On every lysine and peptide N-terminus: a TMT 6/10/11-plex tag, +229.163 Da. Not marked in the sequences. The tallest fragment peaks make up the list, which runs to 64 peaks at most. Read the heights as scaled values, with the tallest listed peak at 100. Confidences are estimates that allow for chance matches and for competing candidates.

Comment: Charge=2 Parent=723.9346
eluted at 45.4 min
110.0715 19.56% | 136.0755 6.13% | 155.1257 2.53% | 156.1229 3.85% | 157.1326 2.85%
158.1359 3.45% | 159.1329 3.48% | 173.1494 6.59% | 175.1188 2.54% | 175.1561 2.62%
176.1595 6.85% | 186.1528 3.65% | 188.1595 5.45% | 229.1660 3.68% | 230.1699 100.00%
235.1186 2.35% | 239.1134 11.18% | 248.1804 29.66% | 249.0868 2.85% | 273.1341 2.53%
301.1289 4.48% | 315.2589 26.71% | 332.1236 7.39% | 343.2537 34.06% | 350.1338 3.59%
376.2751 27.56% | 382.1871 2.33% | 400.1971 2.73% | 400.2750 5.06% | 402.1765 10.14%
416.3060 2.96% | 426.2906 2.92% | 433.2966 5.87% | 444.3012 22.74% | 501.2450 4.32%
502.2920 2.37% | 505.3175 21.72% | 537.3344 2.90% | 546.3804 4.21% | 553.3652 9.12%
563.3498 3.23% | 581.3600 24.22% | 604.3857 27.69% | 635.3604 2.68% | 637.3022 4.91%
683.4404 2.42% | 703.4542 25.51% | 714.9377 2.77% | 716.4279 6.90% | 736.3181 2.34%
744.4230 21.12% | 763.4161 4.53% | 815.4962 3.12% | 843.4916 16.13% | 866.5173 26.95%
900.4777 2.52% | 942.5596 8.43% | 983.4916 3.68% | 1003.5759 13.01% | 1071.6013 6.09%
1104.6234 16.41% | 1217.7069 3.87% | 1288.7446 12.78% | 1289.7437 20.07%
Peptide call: ITHYVVEK
Certainty: secure
Modified residues: only the fixed ones
Chemical formula: C62[13C]8H113N13[15N]2O17
Mass error: -7.0 ppm
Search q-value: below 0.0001
Residues the ladder does not order: none
Assignments: 110.0715 is imm. H, 136.0755 is imm. Y, 230.1699 is tag ion, 239.1134 is TH internal, 273.1341 is HY-CO internal, 301.1289 is HY internal, 315.2589 is a1, 343.2537 is b1, 376.2751 is y1, 400.1971 is HYV internal, 402.1765 is THY internal, 416.3060 is a2, 426.2906 is b2-H2O, 444.3012 is b2, 501.2450 is THYV internal, 502.2920 is y6^2, 505.3175 is y2, 553.3652 is a3, 563.3498 is b3-H2O, 581.3600 is b3, 604.3857 is y3, 703.4542 is y4, 714.9377 is precursor-H2O^2, 716.4279 is a4, 744.4230 is b4, 815.4962 is a5, 843.4916 is b5, 866.5173 is y5, 942.5596 is b6, 1003.5759 is y6, 1071.6013 is b7, 1104.6234 is y7
Another precursor seems to contribute: LYEQHLGK (2+), giving 433.2966 is y2, 546.3804 is y3, 635.3604 is b3, 683.4404 is y4, 763.4161 is b4, 900.4777 is b5

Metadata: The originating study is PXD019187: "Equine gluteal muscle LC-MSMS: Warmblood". The sample material stems from Equus caballus. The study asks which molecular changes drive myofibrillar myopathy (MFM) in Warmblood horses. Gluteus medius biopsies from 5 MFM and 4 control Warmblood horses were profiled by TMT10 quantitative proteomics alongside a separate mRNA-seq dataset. Sample details: strain: Warmblood; material: gluteus medius muscle; mixed groups: myofibrillar myopathy and control horses in one TMT10 set; extract: RIPA buffer protein extract, tryptic peptides. Cleavage enzyme: trypsin. MS used: Q Exactive HF.